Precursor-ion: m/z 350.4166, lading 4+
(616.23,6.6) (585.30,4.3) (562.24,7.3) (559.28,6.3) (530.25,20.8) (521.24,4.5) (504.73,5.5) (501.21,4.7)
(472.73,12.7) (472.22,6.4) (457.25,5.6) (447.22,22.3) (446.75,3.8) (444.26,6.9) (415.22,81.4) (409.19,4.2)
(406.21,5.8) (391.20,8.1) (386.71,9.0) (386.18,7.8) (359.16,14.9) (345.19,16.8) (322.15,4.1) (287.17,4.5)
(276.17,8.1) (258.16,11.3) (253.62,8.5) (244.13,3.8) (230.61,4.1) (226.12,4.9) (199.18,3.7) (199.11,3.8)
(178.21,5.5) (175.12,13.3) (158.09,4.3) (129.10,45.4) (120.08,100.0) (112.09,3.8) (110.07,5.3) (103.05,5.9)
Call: FKDN[Deamidated]GGRDVSM[Oxidation]R
Confidence: 99%
Matched intensity: 74%; Residues whose order the peaks leave open: F1-K2, G5-V9
Explained peaks:
(616.23,6.6)(n/a) (585.30,4.3)(n/a) (562.24,7.3)(y10++) (559.28,6.3)(y5-CH4SO) (530.25,20.8)(b10-H2O++) (521.24,4.5)(n/a) (504.73,5.5)(y9++) (501.21,4.7)(n/a)
(472.73,12.7)(y9-CH4SO++) (472.22,6.4)(n/a) (457.25,5.6)(n/a) (447.22,22.3)(y8++) (446.75,3.8)(n/a) (444.26,6.9)(y4-CH4SO) (415.22,81.4)(y8-CH4SO++) (409.19,4.2)(y3)
(406.21,5.8)(n/a) (391.20,8.1)(b3) (386.71,9.0)(n/a) (386.18,7.8)(internal N[Deamidated]GGR) (359.16,14.9)(internal KDN[Deamidated]) (345.19,16.8)(y3-CH4SO) (322.15,4.1)(y2) (287.17,4.5)(n/a)
(276.17,8.1)(b2) (258.16,11.3)(y2-CH4SO) (253.62,8.5)(b4++) (244.13,3.8)(internal KD) (230.61,4.1)(n/a) (226.12,4.9)(n/a) (199.18,3.7)(n/a) (199.11,3.8)(n/a)
(178.21,5.5)(n/a) (175.12,13.3)(y1) (158.09,4.3)(y1-NH3) (129.10,45.4)(n/a) (120.08,100.0)(F immonium) (112.09,3.8)(R-NH3 immonium) (110.07,5.3)(n/a) (103.05,5.9)(n/a)

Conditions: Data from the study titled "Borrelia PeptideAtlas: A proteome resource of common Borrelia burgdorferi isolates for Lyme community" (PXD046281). The sample was prepared from Borreliella burgdorferi. Sample details: run type: fraction series; strain: B31-5A4; extract: total proteome, high pH reversed-phase fractionation; fraction: fraction 8.